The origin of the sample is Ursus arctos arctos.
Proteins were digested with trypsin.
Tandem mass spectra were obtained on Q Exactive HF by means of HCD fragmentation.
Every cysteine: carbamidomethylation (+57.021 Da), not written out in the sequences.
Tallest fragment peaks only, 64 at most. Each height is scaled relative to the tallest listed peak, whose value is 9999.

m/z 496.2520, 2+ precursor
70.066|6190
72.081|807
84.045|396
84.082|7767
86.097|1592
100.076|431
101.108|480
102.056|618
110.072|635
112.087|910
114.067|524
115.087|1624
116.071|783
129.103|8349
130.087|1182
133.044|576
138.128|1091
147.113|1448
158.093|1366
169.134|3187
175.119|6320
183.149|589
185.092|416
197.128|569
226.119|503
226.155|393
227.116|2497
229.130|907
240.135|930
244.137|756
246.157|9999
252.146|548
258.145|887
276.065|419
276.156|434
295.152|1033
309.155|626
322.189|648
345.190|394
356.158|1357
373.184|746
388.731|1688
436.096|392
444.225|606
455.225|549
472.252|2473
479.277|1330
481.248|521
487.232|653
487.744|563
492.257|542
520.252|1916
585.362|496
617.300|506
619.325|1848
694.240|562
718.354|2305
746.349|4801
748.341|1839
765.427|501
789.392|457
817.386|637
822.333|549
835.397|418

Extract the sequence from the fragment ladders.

Converting the precursor at m/z 496.2520 (2+) to neutral mass gives 990.489 Da.

Starting from water plus a proton (19.018), the y series reads from the C-terminus:
y1 175.119: +156.101 = R
y2 246.157: +71.038 = A
y4 472.252: +226.095 = possibly E + P (order not shown)
y5 619.325: +147.073 = F
Subtracting the last y ion from MH+: 372.17 = a gap consistent with W + W

The b series is read from the N-terminus and starts from a proton (1.007):
b(n) 373.184: +372.177 = a gap consistent with W + W
b(n) 520.252: +147.068 = F
b(n) 617.300: +97.048 = P
b(n) 746.349: +129.049 = E
b(n) 817.386: +71.037 = A
Remainder from the last b ion to MH+ minus water: 156.10 = R

Sequence with mass gaps: <gap 372.177>FPEAR.

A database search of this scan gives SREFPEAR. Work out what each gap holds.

Gap 372.177 -> SRE (372.176)
Total: 990.488 Da calculated, 990.489 Da from the precursor.

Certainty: 0.99
Fragment ions: y2 246.157 | y1 175.119 | imm. P 70.066 | b6 746.349 | b2-NH3 227.116 | y4 472.252 | a6 718.354 | b4 520.252 | y5 619.325 | y1-NH3 158.093 | b3-NH3 356.158 | imm. R-NH3 112.087 | y2-NH3 229.130 | b3 373.184 | b7 817.386 | b5++ 309.155 | imm. E 102.056 | y7-NH3++ 444.225 | precursor-NH3++ 487.744 | y4-NH3 455.225 | a4 492.257 | b5 617.300 | a7 789.392 | imm. E-H2O 84.045 | a3 345.190